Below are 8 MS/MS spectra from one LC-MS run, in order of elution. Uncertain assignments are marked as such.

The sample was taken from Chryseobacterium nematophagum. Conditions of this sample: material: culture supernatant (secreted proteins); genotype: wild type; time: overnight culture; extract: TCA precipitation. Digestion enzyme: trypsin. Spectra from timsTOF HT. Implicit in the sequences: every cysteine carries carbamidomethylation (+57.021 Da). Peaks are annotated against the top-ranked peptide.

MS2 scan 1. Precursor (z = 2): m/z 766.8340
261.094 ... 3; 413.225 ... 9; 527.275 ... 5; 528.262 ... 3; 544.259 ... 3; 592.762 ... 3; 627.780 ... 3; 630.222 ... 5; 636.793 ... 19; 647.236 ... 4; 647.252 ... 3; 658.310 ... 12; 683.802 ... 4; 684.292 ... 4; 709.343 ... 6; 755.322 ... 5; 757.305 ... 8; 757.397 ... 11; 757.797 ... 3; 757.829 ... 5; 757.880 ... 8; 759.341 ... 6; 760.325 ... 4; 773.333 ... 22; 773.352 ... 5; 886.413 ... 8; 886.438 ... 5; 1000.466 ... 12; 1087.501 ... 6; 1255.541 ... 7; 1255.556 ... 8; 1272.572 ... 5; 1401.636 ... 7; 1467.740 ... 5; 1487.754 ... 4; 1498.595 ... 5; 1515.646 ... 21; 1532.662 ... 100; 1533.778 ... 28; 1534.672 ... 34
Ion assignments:
- precursor, 1532.662
- y6, 773.333
- y11^2+, 636.793
- y8, 1000.466
- y5, 658.310
- y3, 413.225
- y7, 886.413
- y11-NH3, 1255.556
- y12, 1401.636
- y9, 1087.501
- y11, 1272.572
- y6-H2O, 755.322
- precursor-H2O^2+, 757.829
- y4, 527.275
- b6-NH3, 630.222
- b7, 760.325
- y10-NH3^2+, 592.762
- y11-H2O^2+, 627.780
- b6, 647.252
- b2, 261.094
- y9^2+, 544.259
Suggested sequence: MEANSNLN(deam)MNHTR
Certainty: good, 95%
PTMs: deamidation on N8
Chemical formula: C59H97N21O23S2
Calculated monoisotopic mass: 1531.6508 Da
Error: +1.8 ppm
Bonds covered: 9 of 12
Order not fixed by the main ion series: A3-N4, H11-R13

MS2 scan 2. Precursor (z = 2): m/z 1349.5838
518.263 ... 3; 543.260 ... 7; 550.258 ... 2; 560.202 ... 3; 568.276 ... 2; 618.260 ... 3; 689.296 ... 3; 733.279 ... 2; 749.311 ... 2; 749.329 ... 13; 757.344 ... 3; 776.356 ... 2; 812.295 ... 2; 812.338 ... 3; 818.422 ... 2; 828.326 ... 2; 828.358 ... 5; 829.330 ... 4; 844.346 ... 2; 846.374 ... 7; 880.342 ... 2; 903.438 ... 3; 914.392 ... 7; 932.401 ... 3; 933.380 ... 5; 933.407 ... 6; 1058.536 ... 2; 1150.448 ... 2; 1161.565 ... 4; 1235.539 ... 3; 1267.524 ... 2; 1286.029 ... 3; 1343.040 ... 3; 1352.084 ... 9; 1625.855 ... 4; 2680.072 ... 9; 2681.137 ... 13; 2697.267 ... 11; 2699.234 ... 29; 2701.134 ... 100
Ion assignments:
- b10-H2O, 914.392
- b5, 543.260
- b10 13C, 933.407
- b9-NH3, 828.358
- y4, 518.263
- b10, 932.401
- y23^2+, 1235.539
Suggested sequence: INNNSSGSASPSTTNCEDITENQEK isolated at M+1
Certainty: speculative, 20%
Other candidates: INNNSSGSASPSTTNCEDITENQ(deam)EK (speculative, 10%); INNNSSGSASPSTTNCEDITEN(deam)QEK (speculative, 10%)

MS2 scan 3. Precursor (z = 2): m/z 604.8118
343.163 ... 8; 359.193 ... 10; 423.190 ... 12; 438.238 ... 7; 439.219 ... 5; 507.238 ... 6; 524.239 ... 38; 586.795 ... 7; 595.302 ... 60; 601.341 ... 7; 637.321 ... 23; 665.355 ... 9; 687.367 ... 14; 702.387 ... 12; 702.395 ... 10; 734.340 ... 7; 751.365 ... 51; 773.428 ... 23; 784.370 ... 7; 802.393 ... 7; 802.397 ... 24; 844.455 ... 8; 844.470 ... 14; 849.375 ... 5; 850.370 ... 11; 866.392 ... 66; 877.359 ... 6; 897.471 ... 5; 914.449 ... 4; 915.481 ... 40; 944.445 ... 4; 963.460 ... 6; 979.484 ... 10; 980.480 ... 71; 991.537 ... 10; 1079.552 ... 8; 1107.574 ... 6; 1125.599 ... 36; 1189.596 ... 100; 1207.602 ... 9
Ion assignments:
- precursor-H2O^2+, 595.302
- y7, 773.428
- y8, 844.470
- y6, 702.387
- y9, 991.537
- precursor, 1207.602
- y5, 601.341
- b9-H2O, 944.445
Suggested sequence: SEFAATLQNAR isolated at M+1
Certainty: good, 85%
PTMs: none
Chemical formula: C51H82N16O18
Calculated monoisotopic mass: 1206.5993 Da
Bonds covered: 5 of 10
Order not fixed by the main ion series: S1-E2, L7-R11

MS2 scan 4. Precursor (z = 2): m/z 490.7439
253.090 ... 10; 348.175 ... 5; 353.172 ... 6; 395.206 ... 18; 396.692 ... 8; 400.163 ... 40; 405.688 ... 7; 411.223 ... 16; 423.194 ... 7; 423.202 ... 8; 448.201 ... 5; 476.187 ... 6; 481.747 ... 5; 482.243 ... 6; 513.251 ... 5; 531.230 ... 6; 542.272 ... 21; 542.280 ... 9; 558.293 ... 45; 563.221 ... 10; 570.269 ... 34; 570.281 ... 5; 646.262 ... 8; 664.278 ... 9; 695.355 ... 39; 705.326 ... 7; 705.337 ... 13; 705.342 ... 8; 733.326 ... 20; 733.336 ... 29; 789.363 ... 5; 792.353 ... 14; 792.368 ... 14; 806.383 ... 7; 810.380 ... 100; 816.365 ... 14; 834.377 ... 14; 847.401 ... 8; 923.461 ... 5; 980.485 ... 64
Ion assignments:
- y6, 810.380
- precursor, 980.485
- y4, 558.293
- internal DHF, 400.163
- y5, 695.355
- b5, 570.269
- a5, 542.272
- b6, 733.326
- a4, 395.206
- y3, 411.223
- y6-H2O, 792.368
- b7, 834.377
- b7-H2O, 816.365
- a6, 705.337
- internal DHFY, 563.221
- b4, 423.202
- y6-H2O^2+, 396.692
- a7, 806.383
- y6^2+, 405.688
- precursor-H2O^2+, 481.747
- y7, 923.461
- internal HFY, 448.201
- y5^2+, 348.175
Suggested sequence: GIDHFYTK
Certainty: firm, 99%
PTMs: none
Chemical formula: C46H65N11O13
Calculated monoisotopic mass: 979.4763 Da
Error: -3.1 ppm
Bonds covered: 7 of 7
Order not fixed by the main ion series: none

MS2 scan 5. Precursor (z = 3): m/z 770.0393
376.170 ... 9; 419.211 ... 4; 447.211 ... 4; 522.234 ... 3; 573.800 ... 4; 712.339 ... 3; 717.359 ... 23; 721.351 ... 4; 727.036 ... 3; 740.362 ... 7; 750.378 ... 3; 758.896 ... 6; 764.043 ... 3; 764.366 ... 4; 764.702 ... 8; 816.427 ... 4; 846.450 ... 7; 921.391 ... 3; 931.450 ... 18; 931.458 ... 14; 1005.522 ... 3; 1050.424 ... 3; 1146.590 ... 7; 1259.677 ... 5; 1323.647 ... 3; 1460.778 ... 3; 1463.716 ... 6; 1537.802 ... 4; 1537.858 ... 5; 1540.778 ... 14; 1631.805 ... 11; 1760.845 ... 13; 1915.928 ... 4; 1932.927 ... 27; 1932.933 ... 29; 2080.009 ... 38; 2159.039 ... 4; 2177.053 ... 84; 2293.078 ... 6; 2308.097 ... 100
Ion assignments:
- precursor, 2308.097
- y20, 2177.053
- y19, 2080.009
- y18, 1932.933
- y17^2+, 931.450
- y16, 1760.845
- y15, 1631.805
- b3, 376.170
- precursor-NH3^3+ 13C, 764.702
- y7, 846.450
- y11, 1146.590
- y14^2+, 758.896
- y12, 1259.677
- precursor-NH3^3+, 764.366
- y11^2+, 573.800
- y20-H2O, 2159.039
- y14-NH3^2+, 750.378
- y4, 522.234
Suggested sequence: MPFATEDQEIGSGVKPVMQ(deam)SR
Certainty: good, 95%
PTMs: deamidation on Q19
Chemical formula: C98H158N26O34S2
Calculated monoisotopic mass: 2307.0875 Da
Error: +3.7 ppm
Bonds covered: 11 of 20
Order not fixed by the main ion series: Q8-E9, G11-V14, K15-V17, M18-R21

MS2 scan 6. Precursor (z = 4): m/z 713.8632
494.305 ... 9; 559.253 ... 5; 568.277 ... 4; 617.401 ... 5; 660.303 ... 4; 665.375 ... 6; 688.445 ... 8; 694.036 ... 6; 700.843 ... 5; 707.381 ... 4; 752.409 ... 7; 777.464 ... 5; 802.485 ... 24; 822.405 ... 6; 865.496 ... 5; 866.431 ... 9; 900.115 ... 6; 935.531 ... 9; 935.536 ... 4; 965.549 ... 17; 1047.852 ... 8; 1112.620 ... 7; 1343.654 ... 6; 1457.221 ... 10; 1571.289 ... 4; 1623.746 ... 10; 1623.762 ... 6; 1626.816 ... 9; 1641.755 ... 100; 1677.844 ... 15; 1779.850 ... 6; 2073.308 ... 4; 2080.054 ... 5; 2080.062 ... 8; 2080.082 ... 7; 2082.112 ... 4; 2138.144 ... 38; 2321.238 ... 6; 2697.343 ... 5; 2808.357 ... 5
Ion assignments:
- y15, 1641.755
- b7, 802.485
- b8, 965.549
- y15-H2O, 1623.746
- y4, 494.305
- b6, 688.445
- b9, 1112.620
- y7, 752.409
- y6, 665.375
- internal PQ(deam)GQF, 559.253
- b5, 617.401
- internal PQ(deam)GQFT, 660.303
Suggested sequence: KLVIYANYFVPQ(deam)GQFTDDSGNPHIK
Certainty: tentative, 50%
Other candidates: KLVIYANYFVPQGQ(deam)FTDDSGNPHIK (speculative, 35%)

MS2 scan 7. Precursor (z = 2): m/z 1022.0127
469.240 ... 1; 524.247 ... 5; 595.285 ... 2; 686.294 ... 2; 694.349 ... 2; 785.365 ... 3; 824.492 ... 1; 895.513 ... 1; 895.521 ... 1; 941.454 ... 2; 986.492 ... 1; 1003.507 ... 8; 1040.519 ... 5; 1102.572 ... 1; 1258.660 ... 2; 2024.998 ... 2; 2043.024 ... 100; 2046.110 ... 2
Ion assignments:
- precursor, 2043.024
- y8, 1003.507
- b11, 1040.519
- b8, 785.365
- b10, 941.454
- y11, 1258.660
- b7, 686.294
- b5, 469.240
- y18^2+, 986.492
- y9, 1102.572
Suggested sequence: APQTAGCVGVVPMQCLQVK
Certainty: good, 90%
PTMs: only the fixed ones
Chemical formula: C86H147N25O26S3
Calculated monoisotopic mass: 2042.0111 Da
Error: -0.1 ppm
Bonds covered: 6 of 18
Order not fixed by the main ion series: P2-A5, G6-C7, G9-V10, P12-K19

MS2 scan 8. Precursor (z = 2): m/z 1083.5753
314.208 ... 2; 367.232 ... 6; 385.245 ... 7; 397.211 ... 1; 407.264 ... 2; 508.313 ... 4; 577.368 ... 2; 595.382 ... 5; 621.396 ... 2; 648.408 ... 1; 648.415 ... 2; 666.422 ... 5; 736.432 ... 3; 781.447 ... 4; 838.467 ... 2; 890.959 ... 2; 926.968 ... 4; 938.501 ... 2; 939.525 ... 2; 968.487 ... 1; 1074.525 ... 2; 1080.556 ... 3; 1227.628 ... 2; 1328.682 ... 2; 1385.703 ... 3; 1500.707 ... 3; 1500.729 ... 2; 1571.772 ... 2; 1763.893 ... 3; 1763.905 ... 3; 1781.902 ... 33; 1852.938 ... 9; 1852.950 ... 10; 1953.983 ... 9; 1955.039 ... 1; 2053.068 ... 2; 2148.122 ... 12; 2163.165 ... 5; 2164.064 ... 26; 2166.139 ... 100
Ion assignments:
- precursor, 2166.139
- y16, 1781.902
- y18, 1953.983
- y17, 1852.938
- b4, 385.245
- b4-H2O, 367.232
- b7, 666.422
- b6, 595.382
- y4, 508.313
- b8, 781.447
- y17^2+, 926.968
- y9, 1080.556
- y16-H2O, 1763.893
- y6, 736.432
- y12, 1385.703
- y13, 1500.729
- y5, 621.396
- y10, 1227.628
- y11, 1328.682
- b3, 314.208
- y3, 407.264
- b6-H2O, 577.368
- y14, 1571.772
- b10, 939.525
- b9, 838.467
- y19, 2053.068
- b7-H2O, 648.408
- y18-H2O^2+, 968.487
- internal PLAN(deam), 397.211
Suggested sequence: LVTAPLAN(deam)GTFNTQ(deam)DLTLFK
Certainty: tentative, 60%
Other candidates: LVTAPLAN(deam)GTFN(deam)TQDLTLFK (tentative, 40%)